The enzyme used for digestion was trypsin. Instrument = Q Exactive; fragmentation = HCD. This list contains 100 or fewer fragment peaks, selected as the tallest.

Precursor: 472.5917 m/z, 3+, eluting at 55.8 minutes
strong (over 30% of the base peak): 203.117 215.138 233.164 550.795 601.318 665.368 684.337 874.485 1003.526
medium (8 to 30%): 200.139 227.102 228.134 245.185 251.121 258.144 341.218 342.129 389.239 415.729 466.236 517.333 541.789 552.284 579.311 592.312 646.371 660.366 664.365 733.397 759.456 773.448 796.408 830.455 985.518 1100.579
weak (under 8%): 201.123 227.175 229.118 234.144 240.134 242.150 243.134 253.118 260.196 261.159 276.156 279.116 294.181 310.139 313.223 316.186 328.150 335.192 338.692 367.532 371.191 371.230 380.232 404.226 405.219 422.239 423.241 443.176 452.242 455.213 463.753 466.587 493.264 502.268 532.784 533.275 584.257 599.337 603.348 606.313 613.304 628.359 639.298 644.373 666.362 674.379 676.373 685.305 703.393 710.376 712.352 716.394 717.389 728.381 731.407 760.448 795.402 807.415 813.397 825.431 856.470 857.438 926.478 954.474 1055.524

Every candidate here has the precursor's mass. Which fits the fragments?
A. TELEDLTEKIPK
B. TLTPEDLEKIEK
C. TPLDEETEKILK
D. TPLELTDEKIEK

B fits best. Matched b and y fragment ions: 0 for A, 14 for B, 2 for C and 4 for D.

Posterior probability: 99%
Peak annotations: 215.14 -> b2 | 258.14 -> y2-H2O | 276.16 -> y2 | 310.14 -> int(TPE-H2O) | 316.19 -> b3 | 328.15 -> int(TPE) | 342.13 -> int(PED) | 367.53 -> y9^3+ | 371.23 -> y3-H2O | 380.23 -> y6^2+ | 389.24 -> y3 | 443.18 -> int(TPED) | 455.21 -> int(PEDL) | 466.59 -> precursor-H2O^3+ | 493.26 -> y8-H2O^2+ | 502.27 -> y8^2+ | 517.33 -> y4 | 541.79 -> y9-H2O^2+ | 550.80 -> y9^2+ | 584.26 -> int(PEDLE) | 592.31 -> y10-H2O^2+ | 601.32 -> y10^2+ | 628.36 -> y5-H2O | 639.30 -> b6-H2O | 646.37 -> y5 | 712.35 -> int(PEDLEK) | 759.46 -> y6 | 856.47 -> y7-H2O | 874.49 -> y7 | 985.52 -> y8-H2O | 1003.53 -> y8 | 1100.58 -> y9